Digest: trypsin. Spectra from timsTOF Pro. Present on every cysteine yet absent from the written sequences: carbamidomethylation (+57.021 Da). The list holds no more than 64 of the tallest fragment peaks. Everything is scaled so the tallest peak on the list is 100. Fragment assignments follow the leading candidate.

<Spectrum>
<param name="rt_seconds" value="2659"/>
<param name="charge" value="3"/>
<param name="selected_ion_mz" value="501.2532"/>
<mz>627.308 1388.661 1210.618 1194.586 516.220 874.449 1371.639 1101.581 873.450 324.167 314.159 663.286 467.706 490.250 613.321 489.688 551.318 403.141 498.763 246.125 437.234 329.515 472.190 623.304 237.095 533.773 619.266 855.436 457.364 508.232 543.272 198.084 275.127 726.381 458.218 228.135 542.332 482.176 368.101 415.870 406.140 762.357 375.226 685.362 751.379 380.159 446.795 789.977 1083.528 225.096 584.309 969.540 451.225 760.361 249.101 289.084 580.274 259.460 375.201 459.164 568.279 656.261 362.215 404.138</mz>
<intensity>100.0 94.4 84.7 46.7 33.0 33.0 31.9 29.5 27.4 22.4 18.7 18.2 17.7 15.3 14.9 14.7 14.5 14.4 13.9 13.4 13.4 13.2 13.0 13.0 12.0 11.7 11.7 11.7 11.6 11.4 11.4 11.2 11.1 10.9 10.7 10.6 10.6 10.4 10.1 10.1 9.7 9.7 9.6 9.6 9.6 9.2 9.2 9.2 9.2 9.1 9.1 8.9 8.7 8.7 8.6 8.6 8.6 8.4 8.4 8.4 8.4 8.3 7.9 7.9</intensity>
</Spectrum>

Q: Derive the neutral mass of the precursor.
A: Neutral mass: 1500.738 Da; formula: (m/z − 1.00728) × 3.

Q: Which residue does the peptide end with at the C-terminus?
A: Lysine [K].

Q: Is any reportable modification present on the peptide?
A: No, there is none to report.

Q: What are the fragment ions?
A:
ion	m/z
y3 +VEK	375.226
y4 +D	490.250
y5 +H	627.308
y5^2	314.159
y6 +V	726.381
y7 +F	873.450
y7^2	437.234
y11	1388.661
b4	516.220
y7-H2O	855.436
y10-H2O	1210.618
y11-NH3	1371.639
a2	246.125
precursor^2	751.379
internal NI	228.135
internal NIF	375.201
internal CQN	403.141

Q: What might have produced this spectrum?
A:
#1 ICQNIFVHDVEK, probability 0.99

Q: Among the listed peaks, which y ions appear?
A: y3, y4, y5, y6, y7 and y11.

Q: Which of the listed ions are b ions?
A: b4.

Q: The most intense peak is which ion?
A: It is y5 at m/z 627.308: the last 5 residues (HDVEK), charge 1+.

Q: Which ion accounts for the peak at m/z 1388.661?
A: m/z 1388.661 is labelled y11, which refers to the last 11 residues (CQNIFVHDVEK), charge 1+.